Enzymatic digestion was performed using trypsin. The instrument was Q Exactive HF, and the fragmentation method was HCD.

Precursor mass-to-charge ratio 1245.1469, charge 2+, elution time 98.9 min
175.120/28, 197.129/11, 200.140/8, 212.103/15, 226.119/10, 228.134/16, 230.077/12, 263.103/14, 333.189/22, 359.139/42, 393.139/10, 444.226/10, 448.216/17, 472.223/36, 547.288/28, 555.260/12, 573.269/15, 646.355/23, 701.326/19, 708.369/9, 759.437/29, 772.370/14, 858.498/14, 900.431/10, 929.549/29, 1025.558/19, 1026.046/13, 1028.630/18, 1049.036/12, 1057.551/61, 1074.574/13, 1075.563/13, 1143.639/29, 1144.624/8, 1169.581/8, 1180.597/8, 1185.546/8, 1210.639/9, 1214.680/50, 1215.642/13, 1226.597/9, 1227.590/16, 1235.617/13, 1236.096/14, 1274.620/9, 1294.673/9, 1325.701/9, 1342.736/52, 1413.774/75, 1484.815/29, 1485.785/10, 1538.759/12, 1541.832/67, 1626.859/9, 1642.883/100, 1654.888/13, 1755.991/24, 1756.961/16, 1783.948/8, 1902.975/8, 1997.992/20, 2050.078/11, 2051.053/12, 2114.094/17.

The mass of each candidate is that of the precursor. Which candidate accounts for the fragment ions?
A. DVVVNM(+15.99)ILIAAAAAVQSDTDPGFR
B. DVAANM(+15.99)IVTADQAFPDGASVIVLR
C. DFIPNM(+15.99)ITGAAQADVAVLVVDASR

Pick C, DFIPNM(+15.99)ITGAAQADVAVLVVDASR.

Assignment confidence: 99%
Fragment ions: y1 = 175.120 | y3 = 333.189 | y4 = 448.216 | y5 = 547.288 | y6 = 646.355 | y7 = 759.437 | y8 = 858.498 | y9 = 929.549 | y11 = 1143.639 | y12 = 1214.680 | y13 = 1342.736 | y14 = 1413.774 | y15 = 1484.815 | y16 = 1541.832 | y17 = 1642.883 | y21 = 2114.094 | y21 2+ = 1057.551 | b2 = 263.103 | y13-NH3 = 1325.701 | y21-CH4SO 2+ = 1025.558 | y21-NH3 2+ = 1049.036 | int PN = 212.103 | int PNM(+15.99) = 359.139 | int IPNM(+15.99) = 472.223 | int PNM(+15.99)IT = 573.269